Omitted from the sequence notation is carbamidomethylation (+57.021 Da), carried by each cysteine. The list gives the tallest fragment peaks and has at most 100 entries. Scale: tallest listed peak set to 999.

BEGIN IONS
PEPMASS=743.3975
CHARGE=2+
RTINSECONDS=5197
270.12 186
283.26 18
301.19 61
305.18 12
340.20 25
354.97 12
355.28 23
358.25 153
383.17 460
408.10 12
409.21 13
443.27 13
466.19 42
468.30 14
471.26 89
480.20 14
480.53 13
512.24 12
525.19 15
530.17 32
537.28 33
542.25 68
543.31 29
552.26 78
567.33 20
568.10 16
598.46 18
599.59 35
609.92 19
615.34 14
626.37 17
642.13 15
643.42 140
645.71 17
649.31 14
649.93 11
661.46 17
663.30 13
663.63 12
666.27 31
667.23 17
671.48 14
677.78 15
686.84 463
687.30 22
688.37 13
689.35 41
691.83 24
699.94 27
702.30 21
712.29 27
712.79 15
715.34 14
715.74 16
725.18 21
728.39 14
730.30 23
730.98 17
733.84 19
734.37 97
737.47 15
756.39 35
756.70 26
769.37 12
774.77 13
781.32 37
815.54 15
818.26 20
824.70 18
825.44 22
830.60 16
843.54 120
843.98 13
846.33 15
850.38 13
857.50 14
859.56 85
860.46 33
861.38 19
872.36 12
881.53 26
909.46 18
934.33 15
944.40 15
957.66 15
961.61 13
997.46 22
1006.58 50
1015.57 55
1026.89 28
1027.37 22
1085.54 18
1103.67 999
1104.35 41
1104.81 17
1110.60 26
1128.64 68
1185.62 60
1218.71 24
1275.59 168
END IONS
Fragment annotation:
301.19 y3
358.25 y4
471.26 y5
542.25 y6
756.39 y8
843.54 y9
1006.58 y10
1103.67 y11
1218.71 y12
1275.59 y13
686.84 y14++
383.17 b4
730.30 b7
1015.57 b10
1128.64 b11
1185.62 b12
340.20 y4-H2O
712.29 b7-H2O
997.46 b10-H2O
1110.60 b11-H2O
355.28 a4
643.42 y7 or b6
734.37 p-H2O++
543.31 y6 M+1
Proposed peptide: LPGDPYSITALGPGK - confident, 99%
Formula: C68H108N16O21 | Theoretical neutral mass: 1484.7875 Da | Precursor mass error: -4.7 ppm | Intensity explained: 66% | Cleavages seen: 11 of 14 | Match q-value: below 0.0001 | Source protein: Photosynthesis system II assembly factor Ycf48/Hcf136-like domain-containing protein (AB1Y20_020750, A0AB34K0B2) | Position in protein: 167-181 | Precursor neutral mass: 1484.780 Da | Residues whose order the peaks leave open: I8-T9, P13-K15

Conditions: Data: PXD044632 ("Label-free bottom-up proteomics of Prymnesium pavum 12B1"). Sample origin: Prymnesium parvum. Sample details: strain: 12B1; material: lyophilized cell pellet; extract: tryptic peptides (urea/SDS lysate). The protein sample was treated with trypsin for digestion. Mass spectrometer: Orbitrap Fusion. Fragmentation method: CID. Fragment m/z values are accurate only to about 0.5.